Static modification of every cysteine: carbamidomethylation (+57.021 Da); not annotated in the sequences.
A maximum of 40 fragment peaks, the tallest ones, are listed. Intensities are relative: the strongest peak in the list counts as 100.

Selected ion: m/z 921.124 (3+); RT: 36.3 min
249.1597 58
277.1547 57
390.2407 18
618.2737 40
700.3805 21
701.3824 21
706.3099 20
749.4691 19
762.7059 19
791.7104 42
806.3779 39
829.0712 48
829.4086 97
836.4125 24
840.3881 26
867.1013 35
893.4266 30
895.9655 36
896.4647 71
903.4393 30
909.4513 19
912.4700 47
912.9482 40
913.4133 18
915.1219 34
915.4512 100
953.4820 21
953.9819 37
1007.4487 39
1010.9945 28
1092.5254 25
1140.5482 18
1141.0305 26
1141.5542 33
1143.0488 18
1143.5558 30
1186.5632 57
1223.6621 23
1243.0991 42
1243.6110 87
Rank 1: YLISTYDDHYNRHGYNPGLPPLR
Confidence: 90%
Could also be: none in contention
Theoretical neutral mass: 2760.3408 Da | Bonds covered: 8 of 22
Ions assigned:
249.1597 58 a2
277.1547 57 b2
390.2407 18 b3
618.2737 40 none
700.3805 21 none
701.3824 21 none
706.3099 20 none
749.4691 19 y7
762.7059 19 none
791.7104 42 none
806.3779 39 none
829.0712 48 y21+++
829.4086 97 y21+++ isotope
836.4125 24 none
840.3881 26 none
867.1013 35 none
893.4266 30 none
895.9655 36 y15++
896.4647 71 y15++ isotope
903.4393 30 none
909.4513 19 none
912.4700 47 none
912.9482 40 none
913.4133 18 none
915.1219 34 precursor-H2O+++
915.4512 100 precursor-NH3+++
953.4820 21 y16++
953.9819 37 y16++ isotope
1007.4487 39 none
1010.9945 28 y17++
1092.5254 25 y18++
1140.5482 18 none
1141.0305 26 none
1141.5542 33 none
1143.0488 18 y19++
1143.5558 30 y19++ isotope
1186.5632 57 y20++
1223.6621 23 none
1243.0991 42 y21++
1243.6110 87 y21++ isotope

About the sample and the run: Sample conditions: run type: standard. Precursor fragmentation: HCD. The sample consists of synthetic peptides.